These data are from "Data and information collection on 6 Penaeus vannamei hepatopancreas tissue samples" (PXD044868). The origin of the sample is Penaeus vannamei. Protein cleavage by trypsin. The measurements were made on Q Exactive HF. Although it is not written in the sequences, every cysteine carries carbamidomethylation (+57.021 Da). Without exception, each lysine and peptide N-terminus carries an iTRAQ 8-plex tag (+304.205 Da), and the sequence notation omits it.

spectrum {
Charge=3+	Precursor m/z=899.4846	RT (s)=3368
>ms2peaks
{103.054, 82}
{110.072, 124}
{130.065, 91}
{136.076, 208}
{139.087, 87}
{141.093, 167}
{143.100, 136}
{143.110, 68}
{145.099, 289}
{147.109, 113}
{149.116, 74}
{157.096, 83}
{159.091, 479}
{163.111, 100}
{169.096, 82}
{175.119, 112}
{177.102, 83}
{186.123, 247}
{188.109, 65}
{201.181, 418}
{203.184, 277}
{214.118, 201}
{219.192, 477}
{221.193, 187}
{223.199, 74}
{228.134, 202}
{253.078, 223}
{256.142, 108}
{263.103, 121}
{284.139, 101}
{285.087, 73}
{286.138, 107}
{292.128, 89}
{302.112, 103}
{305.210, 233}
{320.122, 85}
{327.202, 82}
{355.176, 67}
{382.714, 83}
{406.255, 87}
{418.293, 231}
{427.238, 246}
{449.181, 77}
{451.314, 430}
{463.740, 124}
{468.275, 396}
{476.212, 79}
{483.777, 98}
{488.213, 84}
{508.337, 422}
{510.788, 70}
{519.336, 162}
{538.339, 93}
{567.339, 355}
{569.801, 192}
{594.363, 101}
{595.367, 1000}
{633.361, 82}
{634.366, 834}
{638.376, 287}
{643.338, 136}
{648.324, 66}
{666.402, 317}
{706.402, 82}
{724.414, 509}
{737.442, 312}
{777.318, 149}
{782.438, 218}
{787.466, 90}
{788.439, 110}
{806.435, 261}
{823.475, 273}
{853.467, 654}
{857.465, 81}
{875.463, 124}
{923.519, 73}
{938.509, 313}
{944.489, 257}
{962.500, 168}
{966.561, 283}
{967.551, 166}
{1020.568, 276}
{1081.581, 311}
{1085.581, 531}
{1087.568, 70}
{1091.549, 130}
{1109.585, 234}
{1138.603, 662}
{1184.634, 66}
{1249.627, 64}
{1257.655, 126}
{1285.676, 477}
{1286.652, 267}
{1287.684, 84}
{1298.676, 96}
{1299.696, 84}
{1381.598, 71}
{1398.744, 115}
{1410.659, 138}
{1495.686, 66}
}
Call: YVASGAIDGFINVFDVESGK, 99%
PTMs: only the fixed ones
Calculated mass: 2695.4319 Da
Intensity explained: 41%
Cleavages seen: 18 of 19
Precursor neutral mass: 2695.432 Da
Stretches of unproven order: S4-G5
Interpreted peaks:
451.314 → y1
508.337 → y2
595.367 → y3
724.414 → y4
823.475 → y5
938.509 → y6
1085.581 → y7
1184.634 → y8
1298.676 → y9
706.402 → y10(2+)
468.275 → b1
567.339 → b2
638.376 → b3
782.438 → b5
853.467 → b6
966.561 → b7
1081.581 → b8
1138.603 → b9
1285.676 → b10
1398.744 → b11
286.138 → int. IDG
320.122 → int. DGF
327.202 → int. INV
476.212 → int. NVFD
136.076 → immonium Y
305.210 → whole tag